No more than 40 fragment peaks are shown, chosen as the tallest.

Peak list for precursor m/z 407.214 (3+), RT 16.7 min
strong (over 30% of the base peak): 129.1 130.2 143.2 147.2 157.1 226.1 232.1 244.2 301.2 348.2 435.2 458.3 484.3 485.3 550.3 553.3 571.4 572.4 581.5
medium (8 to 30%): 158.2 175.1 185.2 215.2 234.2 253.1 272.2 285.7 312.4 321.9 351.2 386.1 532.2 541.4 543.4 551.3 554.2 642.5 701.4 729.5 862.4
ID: IRVDSVDSGGSK (prob. 99%)
Modified residues: none; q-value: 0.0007; Precursor neutral mass: 1218.620 Da; Order not fixed by the main ion series: I1-V3
Peak assignments: 571.4 -> b(5); 550.3 -> y(6); 129.1 -> y(1)-H2O; 435.2 -> y(5); 484.3 -> b(4); 553.3 -> b(5)-H2O or y(11)++; 147.2 -> y(1); 348.2 -> y(4); 572.4 -> b(5) isotope; 351.2 -> b(3)-H2O; 253.1 -> b(2)-NH3; 532.2 -> y(6)-H2O; 185.2 -> b(3)++; 551.3 -> y(6) isotope; 234.2 -> y(2)

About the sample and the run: The sample material stems from Methylorubrum extorquens PA1. The sample: strain: PA1; material: bacterial cells. Digestion enzyme: trypsin. Acquisition details: instrument Orbitrap Fusion, fragmentation HCD. Fragment m/z values are accurate only to about 0.5.